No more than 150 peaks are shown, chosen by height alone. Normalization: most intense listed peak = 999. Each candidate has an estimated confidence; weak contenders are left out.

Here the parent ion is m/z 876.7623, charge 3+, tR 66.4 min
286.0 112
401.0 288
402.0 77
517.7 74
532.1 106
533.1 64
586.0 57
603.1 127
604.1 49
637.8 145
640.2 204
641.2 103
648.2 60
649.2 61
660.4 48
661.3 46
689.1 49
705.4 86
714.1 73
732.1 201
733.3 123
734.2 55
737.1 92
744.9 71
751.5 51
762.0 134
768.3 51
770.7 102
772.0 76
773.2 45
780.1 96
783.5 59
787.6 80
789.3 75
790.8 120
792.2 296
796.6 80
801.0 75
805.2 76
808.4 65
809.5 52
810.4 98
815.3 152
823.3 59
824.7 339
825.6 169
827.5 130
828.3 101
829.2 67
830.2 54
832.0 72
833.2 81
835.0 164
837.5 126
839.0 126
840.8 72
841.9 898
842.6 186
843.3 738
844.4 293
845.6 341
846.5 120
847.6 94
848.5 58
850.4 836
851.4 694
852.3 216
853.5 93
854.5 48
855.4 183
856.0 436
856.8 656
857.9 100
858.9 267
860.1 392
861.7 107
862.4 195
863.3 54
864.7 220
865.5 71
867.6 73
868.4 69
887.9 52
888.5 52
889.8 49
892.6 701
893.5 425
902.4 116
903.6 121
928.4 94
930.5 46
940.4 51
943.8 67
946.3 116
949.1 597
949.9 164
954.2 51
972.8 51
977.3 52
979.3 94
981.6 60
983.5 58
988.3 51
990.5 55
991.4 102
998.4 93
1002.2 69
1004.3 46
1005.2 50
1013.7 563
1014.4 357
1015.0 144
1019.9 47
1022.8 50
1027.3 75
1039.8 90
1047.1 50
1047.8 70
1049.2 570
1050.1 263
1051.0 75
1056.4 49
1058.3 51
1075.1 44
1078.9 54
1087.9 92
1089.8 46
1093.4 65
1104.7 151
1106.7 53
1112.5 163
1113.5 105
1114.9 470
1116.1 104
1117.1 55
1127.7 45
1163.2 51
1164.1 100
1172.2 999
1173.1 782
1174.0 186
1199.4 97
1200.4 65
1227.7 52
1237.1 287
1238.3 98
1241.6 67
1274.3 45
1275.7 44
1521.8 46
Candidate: [Carbamidomethyl]-VEDMAELTC[Carbamidomethyl]LNEASVLHNLKER
Match confidence: possible, 55%
Not ruled out: VE[Carbamidomethyl]DMAELTC[Carbamidomethyl]LNEASVLHNLKER, unlikely, 25%
Explained peaks for the leading candidate: 286.0: b2 or y2-H2O, 401.0: b3, 402.0: b3 M+1, 532.1: b4, 603.1: b5, 604.1: b5 M+1, 705.4: y12^2+, 732.1: b12^2+ or b6, 762.0: y13^2+, 796.6: y6, 841.9: y14^2+, 892.6: y15^2+, 928.4: b8-H2O, 946.3: b8, 949.1: y16^2+, 990.5: y8-H2O, 1013.7: y17^2+, 1049.2: y18^2+, 1114.9: y19^2+, 1172.2: y20^2+, 1237.1: y21^2+

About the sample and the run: Enzymatic digestion was performed using trypsin. Frag. method: CID. The fragment scans are low resolution (about ±0.5 m/z).